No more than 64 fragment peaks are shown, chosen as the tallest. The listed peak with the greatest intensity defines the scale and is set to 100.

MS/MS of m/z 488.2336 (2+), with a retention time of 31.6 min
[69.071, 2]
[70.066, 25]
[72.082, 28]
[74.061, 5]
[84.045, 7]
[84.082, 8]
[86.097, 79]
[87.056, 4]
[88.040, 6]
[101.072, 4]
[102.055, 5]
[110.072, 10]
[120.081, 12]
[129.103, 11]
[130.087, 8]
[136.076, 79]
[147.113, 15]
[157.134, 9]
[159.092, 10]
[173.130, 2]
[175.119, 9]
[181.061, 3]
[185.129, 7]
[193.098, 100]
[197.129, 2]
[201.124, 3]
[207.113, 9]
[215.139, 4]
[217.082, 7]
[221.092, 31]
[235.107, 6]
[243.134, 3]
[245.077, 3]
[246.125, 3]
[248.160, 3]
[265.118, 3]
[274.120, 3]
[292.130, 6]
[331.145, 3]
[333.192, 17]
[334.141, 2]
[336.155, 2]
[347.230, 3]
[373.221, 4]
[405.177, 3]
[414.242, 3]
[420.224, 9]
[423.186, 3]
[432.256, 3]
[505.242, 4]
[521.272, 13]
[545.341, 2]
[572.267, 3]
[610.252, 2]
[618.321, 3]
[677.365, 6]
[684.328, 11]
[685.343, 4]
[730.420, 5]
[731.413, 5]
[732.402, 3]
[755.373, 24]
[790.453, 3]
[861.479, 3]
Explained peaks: 147.113 (y1) | 333.192 (y2) | 420.224 (y3) | 521.272 (y4) | 755.373 (y6) | 221.092 (b2) | 292.130 (b3) | 129.103 (y1-H2O) | 130.087 (y1-NH3) | 274.120 (b3-H2O) | 193.098 (a2) | 207.113 (YA-CO internal) | 235.107 (YA internal) | 265.118 (YT internal) | 336.155 (AYT internal) | 423.186 (AYTS internal) | 74.061 (imm T) | 84.082 (imm K-NH3) | 136.076 (imm Y) | 159.092 (imm W)
Candidate sequences:
1. GYAYTSWK (confidence 99%)
Modified residues: none
Formula: C47H62N10O13
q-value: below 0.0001
Precursor neutral mass: 974.453 Da
Stretches of unproven order: G1-Y2

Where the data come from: Protein digestion was performed with trypsin. Acquired with HCD fragmentation.